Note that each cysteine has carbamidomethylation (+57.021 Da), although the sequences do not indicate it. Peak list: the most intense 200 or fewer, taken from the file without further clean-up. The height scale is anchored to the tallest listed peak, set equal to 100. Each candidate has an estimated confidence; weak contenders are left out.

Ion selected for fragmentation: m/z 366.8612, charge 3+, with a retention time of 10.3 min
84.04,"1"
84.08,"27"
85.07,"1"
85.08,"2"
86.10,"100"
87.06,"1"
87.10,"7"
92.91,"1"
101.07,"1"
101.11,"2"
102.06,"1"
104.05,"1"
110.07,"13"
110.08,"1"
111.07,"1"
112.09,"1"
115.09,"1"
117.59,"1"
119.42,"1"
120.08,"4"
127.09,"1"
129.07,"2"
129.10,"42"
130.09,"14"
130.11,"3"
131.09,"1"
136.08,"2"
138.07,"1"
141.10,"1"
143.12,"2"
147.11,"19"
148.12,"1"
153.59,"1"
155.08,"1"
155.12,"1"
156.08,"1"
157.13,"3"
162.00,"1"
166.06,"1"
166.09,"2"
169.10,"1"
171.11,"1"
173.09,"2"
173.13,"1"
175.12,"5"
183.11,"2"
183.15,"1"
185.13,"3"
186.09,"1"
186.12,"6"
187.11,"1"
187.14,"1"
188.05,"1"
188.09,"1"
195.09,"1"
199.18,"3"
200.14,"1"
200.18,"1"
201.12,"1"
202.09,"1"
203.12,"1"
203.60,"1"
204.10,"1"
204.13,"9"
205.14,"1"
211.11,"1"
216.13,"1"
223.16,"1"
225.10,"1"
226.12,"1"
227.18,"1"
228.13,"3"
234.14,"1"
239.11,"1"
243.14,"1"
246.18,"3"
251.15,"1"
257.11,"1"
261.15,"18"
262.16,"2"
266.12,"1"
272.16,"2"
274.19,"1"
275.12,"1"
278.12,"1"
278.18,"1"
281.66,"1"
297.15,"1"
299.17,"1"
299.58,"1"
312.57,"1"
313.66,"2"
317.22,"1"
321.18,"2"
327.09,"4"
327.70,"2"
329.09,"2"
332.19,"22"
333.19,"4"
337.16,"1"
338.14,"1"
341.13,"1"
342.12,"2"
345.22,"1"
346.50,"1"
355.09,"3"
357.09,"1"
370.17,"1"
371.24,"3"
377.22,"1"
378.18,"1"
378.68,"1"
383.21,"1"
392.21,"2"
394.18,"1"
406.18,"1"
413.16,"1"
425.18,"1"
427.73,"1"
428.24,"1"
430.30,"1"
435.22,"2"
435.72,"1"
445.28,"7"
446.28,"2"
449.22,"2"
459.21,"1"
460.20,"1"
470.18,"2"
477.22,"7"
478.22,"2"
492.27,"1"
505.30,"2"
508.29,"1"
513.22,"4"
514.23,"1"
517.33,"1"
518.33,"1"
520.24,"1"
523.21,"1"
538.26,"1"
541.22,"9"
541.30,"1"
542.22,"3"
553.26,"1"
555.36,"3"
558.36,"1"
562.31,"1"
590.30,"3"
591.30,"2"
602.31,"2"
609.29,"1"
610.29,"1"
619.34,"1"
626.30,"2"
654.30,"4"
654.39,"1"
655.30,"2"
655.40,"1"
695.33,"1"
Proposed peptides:
* M[+15.9949]GHAGAIIAGGK (near certain)
Elemental formula: C46H79N15O14S; Monoisotopic mass: 1097.5652 Da; Mass error: -3.1 ppm; Intensity explained: 73%; Cleavages seen: 9 of 11; Protein match: Succinate--CoA ligase [ADP-forming] subunit alpha (sucD, A0A0K2G850); Protein positions: 245-256; Organism: Nitrospira moscoviensis; Neutral mass: 1097.562 Da; Order taken from the database: M1-H3
Peak labels:
84.08  immonium K-NH3
85.08  immonium K-NH3 isotope
86.10  immonium L/I
87.10  immonium L/I isotope
101.07  int(AG-CO)
101.11  immonium K
104.05  immonium M
110.07  immonium H
111.07  immonium H isotope
129.07  int(AG)
129.10  y1-H2O
130.09  y1-NH3
130.11  y1-H2O isotope
131.09  y1-NH3 isotope
147.11  y1
148.12  y1 isotope
157.13  int(AI-CO)
185.13  int(AI)
186.09  int(AGG)
186.12  y2-H2O
187.11  y2-NH3
195.09  int(GH)
204.13  y2
205.14  y2 isotope
243.14  y3-H2O
261.15  y3
262.16  y3 isotope
266.12  int(GHA)
278.12  b3-CH4SO
299.17  int(IAGG)
332.19  y4
333.19  y4 isotope
337.16  int(HAGA)
342.12  b3
406.18  b5-CH4SO
413.16  b4
445.28  y5
446.28  y5 isotope
470.18  b5
477.22  b6-CH4SO
478.22  b6-CH4SO isotope
513.22  a6
514.23  a6 isotope
523.21  b6-H2O
541.22  b6
542.22  b6 isotope
558.36  y6
626.30  a7
654.30  b7
655.30  b7 isotope

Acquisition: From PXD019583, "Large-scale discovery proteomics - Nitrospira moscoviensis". The sample originates from Nitrospira moscoviensis. Recorded for this sample: run type: fraction series; strain: M-1; genome: NZ_CP011801.1; material: cells; medium: NOB mineral salts medium with nitrite; setting: membrane bioreactor, steady state; extract: soluble protein fraction, high pH reversed-phase fractionated; fraction: high pH fraction 3. Protein digestion was performed with trypsin. Measurements were performed with Q Exactive as the instrument.